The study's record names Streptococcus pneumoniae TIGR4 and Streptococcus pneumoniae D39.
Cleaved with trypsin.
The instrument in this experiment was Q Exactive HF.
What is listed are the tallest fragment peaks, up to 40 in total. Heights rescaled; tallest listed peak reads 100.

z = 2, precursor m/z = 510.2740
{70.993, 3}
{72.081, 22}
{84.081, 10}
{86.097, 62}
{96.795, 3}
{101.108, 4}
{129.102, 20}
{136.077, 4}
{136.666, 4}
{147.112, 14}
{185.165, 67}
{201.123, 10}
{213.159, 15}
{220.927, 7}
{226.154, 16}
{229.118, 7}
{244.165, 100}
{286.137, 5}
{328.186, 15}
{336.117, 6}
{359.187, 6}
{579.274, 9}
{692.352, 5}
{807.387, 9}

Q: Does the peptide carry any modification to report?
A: None to report.

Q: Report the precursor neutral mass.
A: That works out to 1018.533 Da: (m/z − 1.00728) × 2.

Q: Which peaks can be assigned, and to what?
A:
* 72.08 = imm(V)
* 84.08 = imm(K-NH3)
* 86.10 = imm(L/I)
* 101.11 = imm(K)
* 129.10 = y1-H2O
* 136.08 = imm(Y)
* 147.11 = y1
* 185.17 = a2
* 201.12 = internal DL-CO
* 213.16 = b2
* 226.15 = y2-H2O
* 229.12 = internal DL
* 244.17 = y2
* 286.14 = internal DLG
* 328.19 = b3
* 336.12 = internal GYD
* 359.19 = y3
* 579.27 = y5
* 692.35 = y6
* 807.39 = y7

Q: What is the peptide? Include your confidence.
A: LVDLGYDPK
Estimated probability: 0.99
Close rivals: nothing close

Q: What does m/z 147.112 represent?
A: The ion observed at m/z 147.112 is y1. It represents the last residue (K), charge 1+.

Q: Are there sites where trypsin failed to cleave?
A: No missed cleavages.

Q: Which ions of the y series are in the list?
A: y1, y2, y3, y5, y6 and y7.